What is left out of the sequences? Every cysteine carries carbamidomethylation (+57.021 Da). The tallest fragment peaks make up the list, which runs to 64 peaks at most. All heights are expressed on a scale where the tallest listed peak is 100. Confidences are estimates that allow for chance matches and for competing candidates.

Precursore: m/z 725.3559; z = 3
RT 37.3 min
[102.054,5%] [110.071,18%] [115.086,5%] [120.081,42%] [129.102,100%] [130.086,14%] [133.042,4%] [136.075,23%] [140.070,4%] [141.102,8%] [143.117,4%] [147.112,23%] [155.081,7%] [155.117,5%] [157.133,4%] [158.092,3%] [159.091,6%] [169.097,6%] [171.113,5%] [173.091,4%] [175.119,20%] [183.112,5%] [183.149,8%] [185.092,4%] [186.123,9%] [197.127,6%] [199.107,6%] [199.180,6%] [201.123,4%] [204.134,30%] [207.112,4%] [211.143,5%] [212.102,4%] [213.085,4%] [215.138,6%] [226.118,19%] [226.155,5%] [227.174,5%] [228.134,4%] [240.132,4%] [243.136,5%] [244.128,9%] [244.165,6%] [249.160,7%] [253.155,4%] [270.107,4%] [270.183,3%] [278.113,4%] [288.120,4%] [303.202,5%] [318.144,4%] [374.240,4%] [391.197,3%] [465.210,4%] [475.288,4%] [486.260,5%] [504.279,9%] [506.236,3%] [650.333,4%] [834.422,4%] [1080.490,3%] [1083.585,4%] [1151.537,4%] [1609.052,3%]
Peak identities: 147.112 y1+ | 204.134 y2+ | 303.202 y3+ | 374.240 y4+ | 475.288 y5+ | 1151.537 y10+ | 391.197 b3+ | 504.279 b4+ | 129.102 y1-H2O+ | 130.086 y1-NH3+ | 186.123 y2-H2O+ | 244.128 b4-NH3++ | 228.134 AVG internal | 270.107 DTA-H2O internal | 288.120 DTA internal | 102.054 imm(E) | 110.071 imm(H) | 120.081 imm(F) | 136.075 imm(Y)
Peptide call: FDKILYNEFNHYDTAVGK [90%]
Mods: none | Calculated monoisotopic mass: 2173.0480 Da | Mass error: -1.0 ppm | Intensity explained: 56% | Stretches of unproven order: F1-K3, L5-E8, F9-D13

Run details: The data were collected using HCD fragmentation. Material: synthetic peptides.